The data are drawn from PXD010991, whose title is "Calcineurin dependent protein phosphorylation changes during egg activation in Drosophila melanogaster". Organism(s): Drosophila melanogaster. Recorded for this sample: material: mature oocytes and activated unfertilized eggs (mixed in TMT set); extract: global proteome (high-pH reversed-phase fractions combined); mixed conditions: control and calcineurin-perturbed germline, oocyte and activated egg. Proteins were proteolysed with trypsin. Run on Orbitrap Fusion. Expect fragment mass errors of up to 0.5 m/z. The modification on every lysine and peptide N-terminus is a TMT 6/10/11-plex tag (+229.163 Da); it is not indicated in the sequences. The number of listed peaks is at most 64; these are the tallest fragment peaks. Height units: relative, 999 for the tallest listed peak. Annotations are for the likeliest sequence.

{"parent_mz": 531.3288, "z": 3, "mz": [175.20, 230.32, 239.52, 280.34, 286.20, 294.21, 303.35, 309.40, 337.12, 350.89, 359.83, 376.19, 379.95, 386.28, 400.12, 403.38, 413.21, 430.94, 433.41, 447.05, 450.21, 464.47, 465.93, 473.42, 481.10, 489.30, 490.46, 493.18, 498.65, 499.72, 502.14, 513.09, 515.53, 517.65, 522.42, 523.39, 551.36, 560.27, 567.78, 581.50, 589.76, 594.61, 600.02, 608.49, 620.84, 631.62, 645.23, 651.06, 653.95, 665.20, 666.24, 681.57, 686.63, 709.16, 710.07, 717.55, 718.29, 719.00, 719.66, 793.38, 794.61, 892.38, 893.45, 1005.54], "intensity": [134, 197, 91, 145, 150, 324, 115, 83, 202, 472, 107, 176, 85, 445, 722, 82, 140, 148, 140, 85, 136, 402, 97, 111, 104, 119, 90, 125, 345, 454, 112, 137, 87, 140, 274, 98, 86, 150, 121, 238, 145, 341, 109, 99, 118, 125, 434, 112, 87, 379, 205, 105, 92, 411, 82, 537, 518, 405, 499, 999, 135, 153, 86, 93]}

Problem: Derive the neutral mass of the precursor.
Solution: First m/z − 1.00728, then × 3: 1590.965 Da.

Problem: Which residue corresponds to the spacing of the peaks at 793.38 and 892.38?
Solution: The match is valine (V): gap 99.00, residue mass 99.07.

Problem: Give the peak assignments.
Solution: 175.20 (y1 +R); 665.20 (y5); 793.38 (y6 +Q); 892.38 (y7 +V); 447.05 (y7 2+); 1005.54 (y8 +L); 294.21 (b1 2+ +K); 350.89 (b2 2+ +L); 400.12 (b3 2+ +V); 464.47 (b4 2+ +Q); 499.72 (b5 2+ +A); 581.50 (b6 2+ +Y); 645.23 (b7 2+ +Q); 709.16 (b8 2+ +Q); 413.21 (y3-H2O); 666.24 (y5 isotope); 893.45 (y7 isotope)

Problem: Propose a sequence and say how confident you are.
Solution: KLVQAYQQR
Assignment confidence: confident
Also possible: none

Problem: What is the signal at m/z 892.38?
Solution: The identity of the m/z 892.38 peak is y7: the last 7 residues (VQAYQQR), charge 1+.

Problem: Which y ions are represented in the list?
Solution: y1, y5, y6, y7 and y8.

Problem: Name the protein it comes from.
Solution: Vitellogenin-2 (Yp2, P02844), residues 153 to 161 (shared; other genes: 1).